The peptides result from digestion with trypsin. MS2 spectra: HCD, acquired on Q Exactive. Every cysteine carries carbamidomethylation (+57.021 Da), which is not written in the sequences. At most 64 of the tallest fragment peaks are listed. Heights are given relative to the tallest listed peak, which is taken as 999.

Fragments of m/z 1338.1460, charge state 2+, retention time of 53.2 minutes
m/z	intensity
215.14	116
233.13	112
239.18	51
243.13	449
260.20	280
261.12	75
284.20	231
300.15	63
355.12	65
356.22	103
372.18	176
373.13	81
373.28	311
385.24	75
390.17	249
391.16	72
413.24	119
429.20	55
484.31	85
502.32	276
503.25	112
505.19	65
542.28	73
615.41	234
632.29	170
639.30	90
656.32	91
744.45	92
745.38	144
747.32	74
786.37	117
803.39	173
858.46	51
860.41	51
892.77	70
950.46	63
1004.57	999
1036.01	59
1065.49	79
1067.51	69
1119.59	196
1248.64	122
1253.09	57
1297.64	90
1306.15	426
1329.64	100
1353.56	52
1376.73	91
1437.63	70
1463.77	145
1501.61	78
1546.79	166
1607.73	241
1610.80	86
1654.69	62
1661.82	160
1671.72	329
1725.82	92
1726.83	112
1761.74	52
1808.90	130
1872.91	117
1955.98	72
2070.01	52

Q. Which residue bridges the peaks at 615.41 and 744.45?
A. The gap equals 129.04 and corresponds to glutamate (E), which has a residue mass of 129.04.

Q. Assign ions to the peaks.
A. {"y2+": 260.20, "y3+": 373.28, "y4+": 502.32, "y5+": 615.41, "y6+": 744.45, "y8+": 1004.57, "y9+": 1119.59, "y10+": 1248.64, "y11+": 1376.73, "y12+": 1463.77, "y13+": 1610.80, "y14+": 1725.82, "y15+": 1872.91, "y17++": 1067.51, "y20++": 1253.09, "b3+": 284.20, "b4+": 413.24, "b5+": 542.28, "b6+": 656.32, "b7+": 803.39, "b8+": 950.46, "b9+": 1065.49, "b14+": 1671.72, "y4-H2O+": 484.31, "y13-CH4SO+": 1546.79, "y14-CH4SO+": 1661.82, "y15-CH4SO+": 1808.90, "y17-CH4SO+": 2070.01, "b6-NH3+": 639.30, "b7-NH3+": 786.37, "b14-CH4SO+": 1607.73, "b14-NH3+": 1654.69, "a4+": 385.24, "precursor-CH4SO++": 1306.15, "precursor-NH3++": 1329.64, "internal LE-CO": 215.14, "internal PY-CO": 233.13, "internal LE": 243.13, "internal PY": 261.12, "internal EEN-H2O": 355.12, "internal ILE": 356.22, "internal LEE": 372.18, "internal EEN": 373.13, "internal PYE": 390.17, "internal ENF": 391.16, "internal PYEL": 503.25, "internal EDPY": 505.19, "internal PYELE": 632.29, "internal PYELEL": 745.38, "y14+ isotope": 1726.83}

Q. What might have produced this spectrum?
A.
1. GILEENFFDM[+15.9949]SKEDPYELELLK	confident